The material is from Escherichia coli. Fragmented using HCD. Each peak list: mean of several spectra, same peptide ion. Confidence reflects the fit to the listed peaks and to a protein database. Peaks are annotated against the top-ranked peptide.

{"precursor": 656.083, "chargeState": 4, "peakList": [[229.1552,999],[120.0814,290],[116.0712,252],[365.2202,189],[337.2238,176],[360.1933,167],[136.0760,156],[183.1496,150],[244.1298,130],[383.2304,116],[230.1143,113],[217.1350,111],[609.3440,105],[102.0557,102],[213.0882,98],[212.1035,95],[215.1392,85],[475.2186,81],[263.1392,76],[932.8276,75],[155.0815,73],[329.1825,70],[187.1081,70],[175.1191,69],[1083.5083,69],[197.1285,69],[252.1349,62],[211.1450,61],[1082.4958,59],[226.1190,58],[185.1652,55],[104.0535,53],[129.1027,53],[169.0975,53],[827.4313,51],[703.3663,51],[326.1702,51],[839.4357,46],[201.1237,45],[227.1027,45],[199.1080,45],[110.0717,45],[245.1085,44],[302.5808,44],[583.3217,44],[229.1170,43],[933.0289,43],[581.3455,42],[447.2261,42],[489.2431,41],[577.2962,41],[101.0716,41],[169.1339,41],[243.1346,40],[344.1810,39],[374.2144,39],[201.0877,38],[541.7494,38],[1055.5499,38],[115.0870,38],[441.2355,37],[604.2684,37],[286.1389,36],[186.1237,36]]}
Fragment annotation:
y1	175.1191
y3	374.2144
y4	489.2431
y5	604.2684
y9	1082.4958
y9++	541.7494
b2-H2O	155.0815
imm(Q)	101.0716
imm(E)	102.0557
imm(F)	120.0814
imm(Y)	136.0760
y9 isotope	1083.5083
Best candidate: ATEALAGELDGVVITVPAYFDDAQR (low)